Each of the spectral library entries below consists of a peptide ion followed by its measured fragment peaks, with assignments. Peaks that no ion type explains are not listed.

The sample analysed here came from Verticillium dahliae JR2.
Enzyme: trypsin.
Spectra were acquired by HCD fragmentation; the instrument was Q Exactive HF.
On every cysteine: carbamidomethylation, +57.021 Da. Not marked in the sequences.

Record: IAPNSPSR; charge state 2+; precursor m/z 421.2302
70.066: 4943 = imm. P
86.097: 5263 = imm. L/I
157.134: 3142 = a2
175.119: 1078 = y1
184.108: 619 = internal PN-CO
185.129: 1771 = b2
212.103: 2064 = internal PN
214.617: 232 = y4-H2O²⁺
262.152: 108 = y2
299.136: 841 = internal PNS
320.164: 1382 = y6-H2O²⁺
320.657: 3198 = y6-NH3²⁺
329.170: 9999 = y6²⁺
342.177: 483 = y3-NH3
359.205: 1860 = y3
364.688: 654 = y7²⁺
428.225: 266 = y4-H2O
446.236: 3610 = y4
542.269: 407 = y5-H2O
543.251: 895 = y5-NH3
560.280: 4118 = y5
640.304: 260 = y6-NH3
657.333: 4707 = y6
728.367: 335 = y7
Match confidence: 0.99